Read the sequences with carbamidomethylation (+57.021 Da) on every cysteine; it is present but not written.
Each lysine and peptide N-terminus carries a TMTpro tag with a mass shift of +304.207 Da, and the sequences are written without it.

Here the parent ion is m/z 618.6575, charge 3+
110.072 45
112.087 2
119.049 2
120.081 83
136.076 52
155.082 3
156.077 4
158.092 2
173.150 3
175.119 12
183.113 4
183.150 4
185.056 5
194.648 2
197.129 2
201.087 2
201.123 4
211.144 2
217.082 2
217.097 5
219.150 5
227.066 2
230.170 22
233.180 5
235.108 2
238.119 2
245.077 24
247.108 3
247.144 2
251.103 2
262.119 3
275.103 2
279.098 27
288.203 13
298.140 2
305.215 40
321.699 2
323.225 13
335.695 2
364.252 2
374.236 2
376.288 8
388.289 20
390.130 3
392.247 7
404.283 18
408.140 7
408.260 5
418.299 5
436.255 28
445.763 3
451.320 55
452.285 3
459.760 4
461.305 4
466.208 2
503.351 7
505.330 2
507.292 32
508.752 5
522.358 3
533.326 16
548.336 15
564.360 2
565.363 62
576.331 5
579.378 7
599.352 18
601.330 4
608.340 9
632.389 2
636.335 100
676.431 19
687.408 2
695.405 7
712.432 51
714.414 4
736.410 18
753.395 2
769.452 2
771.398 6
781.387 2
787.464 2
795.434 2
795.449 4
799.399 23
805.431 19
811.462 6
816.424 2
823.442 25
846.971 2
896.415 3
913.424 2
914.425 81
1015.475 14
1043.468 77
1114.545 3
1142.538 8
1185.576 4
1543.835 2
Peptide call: MAEYDEVFNK (0.99)
Mass error: -1.1 ppm
Bonds covered: 9 of 9
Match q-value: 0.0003
From protein: LOW QUALITY PROTEIN: coiled-coil domain-containing protein 141 (CCDC141, A0A9F2N2T5)
Position in protein: 778-787
Protein's organism: Python bivittatus
Observed mass: 1852.951 Da
Order not shown by the fragments: none
Fragment annotation: y1 at 451.32, y2 at 565.36, y3 at 712.43, b1 at 436.26, b2 at 507.29, b3 at 636.34, b4 at 799.40, b5 at 914.43, b6 at 1043.47, b7 at 1142.54, y2-NH3 at 548.34, y3-NH3 at 695.41, b4-H2O at 781.39, b5-H2O at 896.42, a1 at 408.26, a3 at 608.34, a6 at 1015.48, a7 at 1114.55, int(AE) at 201.09, int(DE-CO) at 217.08, int(VF-CO) at 219.15, int(DE-H2O) at 227.07, int(DE) at 245.08, int(VF) at 247.14, int(YD-CO) at 251.10, int(FN) at 262.12, int(YD) at 279.10, int(EYD-H2O) at 390.13, int(EYD) at 408.14, Imm-F at 120.08, Imm-Y at 136.08, whole tag at 305.22

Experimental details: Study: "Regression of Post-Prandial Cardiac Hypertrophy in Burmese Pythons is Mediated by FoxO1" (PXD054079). In terms of species, the sample is from Python bivittatus. Recorded for this sample: material: heart ventricle tissue; mixed: pooled feeding timepoints (TMT multiplex). Enzyme used for proteolysis: trypsin. Data acquired on Q Exactive HF-X. Processing: isotope clusters collapsed and converted to charge 1; other peaks left as measured.